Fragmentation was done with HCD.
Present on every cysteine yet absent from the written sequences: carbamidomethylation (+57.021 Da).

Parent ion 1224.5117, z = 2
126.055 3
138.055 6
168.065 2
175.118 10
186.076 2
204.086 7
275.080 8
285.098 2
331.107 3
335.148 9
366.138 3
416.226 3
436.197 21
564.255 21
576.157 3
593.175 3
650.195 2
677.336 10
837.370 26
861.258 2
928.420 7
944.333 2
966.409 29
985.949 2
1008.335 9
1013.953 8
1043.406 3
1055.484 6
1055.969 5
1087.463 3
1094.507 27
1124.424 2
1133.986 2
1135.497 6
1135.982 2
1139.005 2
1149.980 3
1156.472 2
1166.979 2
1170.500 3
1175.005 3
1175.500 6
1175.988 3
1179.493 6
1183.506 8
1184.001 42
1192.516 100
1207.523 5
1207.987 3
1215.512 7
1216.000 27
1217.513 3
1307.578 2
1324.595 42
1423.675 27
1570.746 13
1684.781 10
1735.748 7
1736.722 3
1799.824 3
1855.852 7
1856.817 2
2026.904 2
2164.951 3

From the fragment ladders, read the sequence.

The 2+ precursor at m/z 1224.5117 corresponds to a neutral mass of 2447.009 Da.

The y-ion series, read from the C-terminus, with a start of 19.018 (water plus a proton):
y1 175.118: +156.100 = R
y2 335.148: +160.030 = C(+57.02)
y3 436.197: +101.049 = T
y4 564.255: +128.058 = Q
y5 677.336: +113.081 = L/I
y6 837.370: +160.034 = C(+57.02)
y7 966.409: +129.039 = E
y8 1094.507: +128.098 = K
y10 1324.595: +230.088 = perhaps E + T (order unknown)
y11 1423.675: +99.080 = V
y12 1570.746: +147.071 = F
y13 1684.781: +114.035 = N
y15 1855.852: +171.071 = perhaps G + N (order unknown)
y17 2026.904: +171.052 = perhaps G + N (order unknown)
Gap from the last y ion to MH+: 421.11 = a gap that this step does not resolve

In the b series, reading runs from the N-terminus and begins at a proton (1.007):
b? 275.080: +274.073 = perhaps C(+57.02) + N (order unknown)
b? 593.175: +318.095 = a gap that this step does not resolve
b? 650.195: +57.020 = G
b? 1124.424: +474.229 = a gap that this step does not resolve

Between the cleavages of b 275.080 and y 2026.904, by the precursor mass: 147.04 = M(+15.99)
Between the cleavages of b 650.195 and y 1684.781, by the precursor mass: 114.05 = N

That gives [274.073 Da]M(ox)[171.052 Da]GNNFV[230.088 Da]KECLQTCR; these steps do not settle the rest. Leu and Ile weigh the same, so both are written L.

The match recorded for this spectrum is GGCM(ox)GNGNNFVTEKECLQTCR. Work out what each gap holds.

GGC(cam) weighs 274.074, for the gap of 274.073.
GN weighs 171.064, for the gap of 171.052.
TE weighs 230.090, for the gap of 230.088.
Its calculated mass is 2447.009 Da, and the precursor gives 2447.009.

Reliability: 99%
What each peak is:
* 1192.52 = parent-CH4SO 2+
* 1324.60 = y(10)
* 966.41 = y(7)
* 1423.68 = y(11)
* 1216.00 = parent-NH3 2+
* 1094.51 = y(8)
* 837.37 = y(6)
* 564.26 = y(4)
* 436.20 = y(3)
* 1570.75 = y(12)
* 677.34 = y(5)
* 175.12 = y(1)
* 1684.78 = y(13)
* 335.15 = y(2)
* 1008.34 = b(10)-NH3
* 1013.95 = y(17) 2+
* 275.08 = b(3)
* 1215.51 = parent-H2O 2+
* 928.42 = y(15) 2+
* 1855.85 = y(15)
* 593.18 = b(6)
* 1087.46 = y(18) 2+
* 576.16 = b(6)-NH3
* 650.20 = b(7)
* 1124.42 = b(11)
* 1307.58 = y(10)-NH3
* 861.26 = b(9)-NH3
* 2026.90 = y(17)